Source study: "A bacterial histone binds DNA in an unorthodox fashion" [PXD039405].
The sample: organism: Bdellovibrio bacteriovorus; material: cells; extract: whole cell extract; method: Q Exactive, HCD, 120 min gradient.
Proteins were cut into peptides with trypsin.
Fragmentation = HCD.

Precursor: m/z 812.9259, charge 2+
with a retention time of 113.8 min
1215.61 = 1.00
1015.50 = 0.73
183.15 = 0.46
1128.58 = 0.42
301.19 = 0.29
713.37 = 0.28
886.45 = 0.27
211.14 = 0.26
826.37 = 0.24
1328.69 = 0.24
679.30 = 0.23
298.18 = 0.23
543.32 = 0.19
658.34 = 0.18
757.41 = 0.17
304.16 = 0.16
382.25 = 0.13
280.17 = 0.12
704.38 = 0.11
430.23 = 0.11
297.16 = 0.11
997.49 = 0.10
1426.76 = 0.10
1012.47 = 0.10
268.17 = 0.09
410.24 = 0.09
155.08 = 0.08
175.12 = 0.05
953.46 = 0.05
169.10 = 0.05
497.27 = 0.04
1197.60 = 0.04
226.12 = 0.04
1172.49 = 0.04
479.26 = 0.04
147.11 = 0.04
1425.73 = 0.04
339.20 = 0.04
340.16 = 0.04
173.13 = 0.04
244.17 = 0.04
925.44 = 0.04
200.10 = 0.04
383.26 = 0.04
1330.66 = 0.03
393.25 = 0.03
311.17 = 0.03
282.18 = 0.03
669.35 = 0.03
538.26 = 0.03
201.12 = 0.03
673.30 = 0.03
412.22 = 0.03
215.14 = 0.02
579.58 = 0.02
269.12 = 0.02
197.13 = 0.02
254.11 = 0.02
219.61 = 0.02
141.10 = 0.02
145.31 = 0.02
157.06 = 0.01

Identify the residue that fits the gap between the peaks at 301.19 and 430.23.
The peaks are 129.04 apart, matching glutamate (E) with residue mass 129.04.

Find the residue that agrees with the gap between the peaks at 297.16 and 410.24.
The gap comes to 113.08. The residue that fits is leucine or isoleucine (L/I), residue mass 113.08.

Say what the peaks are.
{"141.10": "internal-AP-CO", "147.11": "y1", "155.08": "internal-GP", "169.10": "internal-AP", "173.13": "internal-LS-CO", "183.15": "internal-PL-CO", "200.10": "b3", "201.12": "internal-LS", "211.14": "internal-PL", "226.12": "internal-GAP", "244.17": "y2", "280.17": "internal-PLS-H2O", "282.18": "internal-APL", "297.16": "b4", "298.18": "internal-PLS", "301.19": "y3", "339.20": "internal-GAPL", "382.25": "a5", "410.24": "b5", "412.22": "y4-H2O", "430.23": "y4", "479.26": "b6-H2O", "497.27": "b6", "543.32": "y5", "658.34": "y6", "669.35": "internal-PLSIEE", "704.38": "y13-H2O²⁺", "713.37": "y13²⁺", "757.41": "y7", "886.45": "y8", "997.49": "y9-H2O", "1015.50": "y9", "1128.58": "y10", "1197.60": "y11-H2O", "1215.61": "y11", "1328.69": "y12", "1425.73": "y13"}

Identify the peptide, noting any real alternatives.
AGAPLSIEEVDLEGPK
Probability correct: 99%
Other candidates: none

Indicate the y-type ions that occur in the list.
y1, y2, y3, y4, y5, y6, y7, y8, y9, y10, y11, y12 and y13.